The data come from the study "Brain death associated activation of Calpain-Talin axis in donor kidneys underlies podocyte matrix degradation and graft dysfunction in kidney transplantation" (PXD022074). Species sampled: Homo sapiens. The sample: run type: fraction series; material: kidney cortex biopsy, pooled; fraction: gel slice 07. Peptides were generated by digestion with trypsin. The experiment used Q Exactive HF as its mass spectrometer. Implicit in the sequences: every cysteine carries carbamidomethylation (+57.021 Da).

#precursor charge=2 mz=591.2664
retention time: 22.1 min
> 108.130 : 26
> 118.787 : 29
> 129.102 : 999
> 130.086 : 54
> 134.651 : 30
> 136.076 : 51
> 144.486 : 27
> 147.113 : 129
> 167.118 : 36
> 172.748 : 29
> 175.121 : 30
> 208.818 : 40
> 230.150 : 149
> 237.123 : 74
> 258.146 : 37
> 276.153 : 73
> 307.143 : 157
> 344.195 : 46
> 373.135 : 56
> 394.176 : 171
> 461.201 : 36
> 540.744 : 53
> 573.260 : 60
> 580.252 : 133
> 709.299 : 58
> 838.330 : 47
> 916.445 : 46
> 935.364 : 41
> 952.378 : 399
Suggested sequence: TKNEEWSCK
Conf.: firm
Mods: only the fixed ones | Elemental formula: C49H76N14O18S | Monoisotopic mass: 1180.5183 Da | Precursor error: -0.0 ppm | Share of listed intensity explained: 82% | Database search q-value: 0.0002 | Taxon: Homo sapiens | Neutral mass: 1180.518 Da | Residues whose order the peaks leave open: none
Peak annotations:
ion	m/z
y1	147.113
y2	307.143
y3	394.176
y4	580.252
y5	709.299
y6	838.330
y7	952.378
y8²⁺	540.744
b2	230.150
b3	344.195
b4²⁺	237.123
y1-H2O	129.102
y1-NH3	130.086
y7-NH3	935.364
internal NEE	373.135